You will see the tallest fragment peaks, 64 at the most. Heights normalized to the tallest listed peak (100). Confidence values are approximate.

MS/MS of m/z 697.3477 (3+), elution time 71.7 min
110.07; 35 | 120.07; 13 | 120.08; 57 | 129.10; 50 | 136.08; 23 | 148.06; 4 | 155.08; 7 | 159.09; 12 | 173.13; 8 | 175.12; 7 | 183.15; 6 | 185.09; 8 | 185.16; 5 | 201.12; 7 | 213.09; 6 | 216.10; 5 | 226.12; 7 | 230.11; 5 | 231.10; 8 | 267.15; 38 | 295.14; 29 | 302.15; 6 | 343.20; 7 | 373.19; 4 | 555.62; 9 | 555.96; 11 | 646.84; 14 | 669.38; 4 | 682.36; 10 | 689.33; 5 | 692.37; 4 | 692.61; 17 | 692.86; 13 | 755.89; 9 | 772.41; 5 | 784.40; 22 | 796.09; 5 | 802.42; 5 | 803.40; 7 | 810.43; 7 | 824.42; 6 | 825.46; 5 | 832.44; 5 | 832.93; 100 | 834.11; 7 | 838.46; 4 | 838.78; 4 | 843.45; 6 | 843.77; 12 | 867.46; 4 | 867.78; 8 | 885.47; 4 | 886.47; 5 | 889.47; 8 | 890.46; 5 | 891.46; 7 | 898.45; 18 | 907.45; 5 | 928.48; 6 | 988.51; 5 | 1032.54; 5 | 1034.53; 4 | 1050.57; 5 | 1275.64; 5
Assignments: 832.93 is y15(2+) | 120.08 is imm F | 267.15 is a2 | 295.14 is b2 | 136.08 is imm Y | 784.40 is y14(2+) | 898.45 is y16(2+) | 646.84 is y11(2+) | 555.96 is y15(3+) isotope | 682.36 is y12(2+) | 555.62 is y15(3+) | 755.89 is y13(2+) | 155.08 is internal PG | 175.12 is y1 | 824.42 is y15-NH3(2+) | 302.15 is internal PGF | 1275.64 is y11-NH3 | 216.10 is internal SQ | 373.19 is internal PGFA
First choice: FFMPGFAPLTSRGSQQYR
Chance of being right: 90%
Could also be: none close
Precursor mass error: +0.4 ppm | Share of listed intensity explained: 51% | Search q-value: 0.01 | Order taken from the database: P8-Y17

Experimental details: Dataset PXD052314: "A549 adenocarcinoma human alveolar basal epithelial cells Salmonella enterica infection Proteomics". The study's record names Escherichia coli and Homo sapiens. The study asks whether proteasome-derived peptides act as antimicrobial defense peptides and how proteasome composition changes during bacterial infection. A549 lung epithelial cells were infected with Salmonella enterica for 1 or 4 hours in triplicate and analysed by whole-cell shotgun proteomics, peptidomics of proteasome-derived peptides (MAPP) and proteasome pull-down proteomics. Experimental condition: strain: A549; material: cells. Measurement was carried out with no protease digestion. The spectra come from Orbitrap Exploris 480, and fragmentation was by HCD.